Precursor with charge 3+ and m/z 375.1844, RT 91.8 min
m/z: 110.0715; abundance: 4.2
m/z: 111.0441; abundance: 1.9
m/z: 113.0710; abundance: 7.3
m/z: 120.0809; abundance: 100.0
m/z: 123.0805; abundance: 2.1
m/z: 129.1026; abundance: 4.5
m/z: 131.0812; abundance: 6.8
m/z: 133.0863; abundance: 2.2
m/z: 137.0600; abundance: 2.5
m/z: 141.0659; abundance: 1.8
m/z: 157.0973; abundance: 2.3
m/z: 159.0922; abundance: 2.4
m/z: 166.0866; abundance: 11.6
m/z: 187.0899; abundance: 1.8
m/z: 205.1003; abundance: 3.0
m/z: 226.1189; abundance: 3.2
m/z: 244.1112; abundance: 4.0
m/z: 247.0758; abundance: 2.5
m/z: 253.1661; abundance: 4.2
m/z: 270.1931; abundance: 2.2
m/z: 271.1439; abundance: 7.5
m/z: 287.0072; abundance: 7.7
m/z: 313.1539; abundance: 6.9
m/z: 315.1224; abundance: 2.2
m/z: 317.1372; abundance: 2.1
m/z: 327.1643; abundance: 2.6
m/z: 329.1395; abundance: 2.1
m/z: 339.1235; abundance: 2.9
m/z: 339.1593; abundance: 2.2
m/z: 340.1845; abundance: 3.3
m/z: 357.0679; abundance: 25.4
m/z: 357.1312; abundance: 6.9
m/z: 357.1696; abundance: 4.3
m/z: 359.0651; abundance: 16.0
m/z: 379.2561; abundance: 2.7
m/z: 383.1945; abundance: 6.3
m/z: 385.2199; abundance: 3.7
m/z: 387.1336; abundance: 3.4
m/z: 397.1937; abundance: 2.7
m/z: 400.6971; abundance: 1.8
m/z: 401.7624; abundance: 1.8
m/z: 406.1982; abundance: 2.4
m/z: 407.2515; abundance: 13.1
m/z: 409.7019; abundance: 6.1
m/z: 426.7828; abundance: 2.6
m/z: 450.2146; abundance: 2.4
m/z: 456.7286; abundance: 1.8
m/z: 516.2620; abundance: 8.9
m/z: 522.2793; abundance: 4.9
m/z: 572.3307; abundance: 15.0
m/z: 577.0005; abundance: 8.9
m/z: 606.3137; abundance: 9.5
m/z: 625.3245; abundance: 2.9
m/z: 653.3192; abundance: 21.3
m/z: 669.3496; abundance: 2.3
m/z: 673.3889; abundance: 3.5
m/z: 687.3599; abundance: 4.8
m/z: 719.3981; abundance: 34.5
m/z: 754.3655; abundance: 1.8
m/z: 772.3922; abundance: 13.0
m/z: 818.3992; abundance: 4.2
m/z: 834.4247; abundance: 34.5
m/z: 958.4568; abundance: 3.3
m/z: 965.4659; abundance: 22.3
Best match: GTMDIRHFF
Probability correct: 0.99
Runners-up: none
Modifications: none | Elemental formula: C51H74N14O13S | Explained intensity: 55% | Cleavages seen: 7 of 8 | Protein match: RNA-binding protein 12 (RBM12, Q9NTZ6) | Residues: 15-23 | Protein's organism: Homo sapiens
Peak labels: {"110.0715": "Imm-H", "120.0809": "Imm-F", "131.0812": "a2", "141.0659": "b2-18", "166.0866": "y1", "247.0758": "internal MD", "270.1931": "internal IR", "313.1539": "y2", "385.2199": "internal DIR", "387.1336": "b4-18", "397.1937": "b7-18^2+", "406.1982": "b7^2+", "407.2515": "internal IRH", "450.2146": "y3", "516.2620": "internal MDIR", "522.2793": "internal DIRH", "606.3137": "y4", "719.3981": "y5", "834.4247": "y6", "958.4568": "b8", "965.4659": "y7"}

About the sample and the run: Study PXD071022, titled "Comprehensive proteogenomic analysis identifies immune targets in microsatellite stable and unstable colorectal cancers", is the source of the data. Origin (species): Homo sapiens. Sample preparation did not include digestion with a protease. Which instrument? Orbitrap Ascend.